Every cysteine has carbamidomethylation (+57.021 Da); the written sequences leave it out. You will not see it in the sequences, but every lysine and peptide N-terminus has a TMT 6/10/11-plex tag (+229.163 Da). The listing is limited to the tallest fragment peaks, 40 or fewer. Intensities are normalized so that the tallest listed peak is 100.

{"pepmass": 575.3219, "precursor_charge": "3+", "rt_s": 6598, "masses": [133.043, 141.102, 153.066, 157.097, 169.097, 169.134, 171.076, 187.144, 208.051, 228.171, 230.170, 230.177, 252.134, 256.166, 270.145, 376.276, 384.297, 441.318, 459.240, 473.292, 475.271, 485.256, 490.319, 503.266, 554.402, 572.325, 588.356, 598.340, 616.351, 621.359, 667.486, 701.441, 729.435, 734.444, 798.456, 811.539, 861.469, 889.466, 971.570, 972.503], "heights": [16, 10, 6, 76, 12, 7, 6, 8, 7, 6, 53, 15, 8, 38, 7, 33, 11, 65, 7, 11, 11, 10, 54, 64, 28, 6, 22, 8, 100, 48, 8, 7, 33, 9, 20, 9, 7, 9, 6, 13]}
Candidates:
1) DGTILCTLMNK (99%)
Mods: only the fixed ones; Molecular formula: C68[13C]8H132N16[15N]2O22S2; Mass error: +1.4 ppm; Explained intensity: 58%; Bond coverage: 8 of 10; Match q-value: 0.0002; Protein: Calponin-2 (CNN2, Q99439); Location: 56-66; Species: Homo sapiens; Neutral mass: 1722.944 Da; Order taken from the database: D1-T3
What each peak is:
m/z 376.276: y1
m/z 490.319: y2
m/z 621.359: y3
m/z 734.444: y4
m/z 503.266: b3
m/z 616.351: b4
m/z 729.435: b5
m/z 889.466: b6
m/z 473.292: y2-17
m/z 485.256: b3-18
m/z 598.340: b4-18
m/z 972.503: b7-18
m/z 475.271: a3
m/z 588.356: a4
m/z 701.441: a5
m/z 861.469: a6
m/z 133.043: immonium C(cam)
m/z 230.170: intact tag

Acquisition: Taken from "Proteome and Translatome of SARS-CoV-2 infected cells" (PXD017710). This sample is of Homo sapiens origin. Sample details: run type: fraction series; material: cells; fraction: 6. Cleaved with trypsin. The instrument was Q Exactive HF, and the fragmentation method was HCD.